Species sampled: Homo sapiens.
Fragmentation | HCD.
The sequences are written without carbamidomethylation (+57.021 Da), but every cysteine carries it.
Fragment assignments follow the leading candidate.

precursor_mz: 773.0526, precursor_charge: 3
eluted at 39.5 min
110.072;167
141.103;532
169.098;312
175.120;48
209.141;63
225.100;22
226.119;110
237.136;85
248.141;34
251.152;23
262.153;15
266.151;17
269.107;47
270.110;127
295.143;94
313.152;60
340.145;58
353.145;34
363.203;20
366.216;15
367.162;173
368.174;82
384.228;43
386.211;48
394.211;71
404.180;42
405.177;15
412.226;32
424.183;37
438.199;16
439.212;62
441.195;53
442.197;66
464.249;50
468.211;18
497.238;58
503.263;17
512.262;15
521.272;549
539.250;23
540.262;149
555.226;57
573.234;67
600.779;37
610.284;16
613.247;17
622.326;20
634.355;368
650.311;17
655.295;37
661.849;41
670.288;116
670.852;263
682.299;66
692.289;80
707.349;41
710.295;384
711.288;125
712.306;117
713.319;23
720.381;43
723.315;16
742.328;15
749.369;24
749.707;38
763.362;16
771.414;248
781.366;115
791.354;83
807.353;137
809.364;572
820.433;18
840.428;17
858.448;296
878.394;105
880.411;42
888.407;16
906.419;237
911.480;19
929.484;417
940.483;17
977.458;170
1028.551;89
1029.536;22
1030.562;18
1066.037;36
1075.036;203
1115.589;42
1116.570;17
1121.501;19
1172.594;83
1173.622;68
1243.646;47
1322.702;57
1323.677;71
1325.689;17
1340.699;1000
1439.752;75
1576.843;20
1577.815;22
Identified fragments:
- 175.12: y1 +R
- 262.15: y2 +S
- 363.20: y3 +T
- 464.25: y4 +T
- 521.27: y5 +G
- 634.36: y6 +L
- 771.41: y7 +H
- 386.21: y7(2+)
- 858.45: y8 +S
- 929.48: y9 +A
- 1028.55: y10 +V
- 1115.59: y11 +S
- 1172.59: y12 +G
- 1243.65: y13 +A
- 622.33: y13(2+)
- 1340.70: y14 +P
- 670.85: y14(2+)
- 1439.75: y15 +V
- 720.38: y15(2+)
- 1576.84: y16 +H
- 940.48: y19(2+) +TAM
- 1075.04: y22(2+) +PGD
- 169.10: b2 +AP
- 266.15: b3 +P
- 438.20: b5 +GD
- 539.25: b6 +T
- 610.28: b7 +A
- 878.39: b9 +MH
- 977.46: b10 +V
- 503.26: y5-H2O
- 840.43: y8-H2O
- 911.48: y9-H2O
- 1322.70: y14-H2O
- 1323.68: y14-NH3
- 661.85: y14-H2O(2+)
- 1066.04: y22-H2O(2+)
- 248.14: b3-H2O
- 723.32: b8-H2O
- 141.10: a2
- 209.14: internal-HV-CO
- 225.10: internal-SH
- 226.12: internal-PAG
- 237.14: internal-HV
- 251.15: internal-HL
- 269.11: internal-MH
- 270.11: internal-PGD
- 313.15: internal-PAGS
- 340.15: internal-AMH
- 367.16: internal-PPGD
- 439.21: internal-AMHV
- 441.20: internal-TAMH
- 442.20: internal-PGDTA
- 468.21: internal-PPGDT
- 573.23: internal-PGDTAM
- 110.07: imm. H
What it could be:
#1 APPGDTAMHVPAGSVASHLGTTSR 99%
Modified residues: none; Theoretical neutral mass: 2316.1281 Da; Precursor mass error: +3.4 ppm; Explained intensity: 67%; Cleavages seen: 21 of 23; Protein match: Tumor necrosis factor ligand superfamily member 8 (TNFSF8, P32971); Protein positions: 13-36; Organism: Homo sapiens; Neutral mass: 2316.136 Da; Order not fixed by the main ion series: A1-P2, G4-D5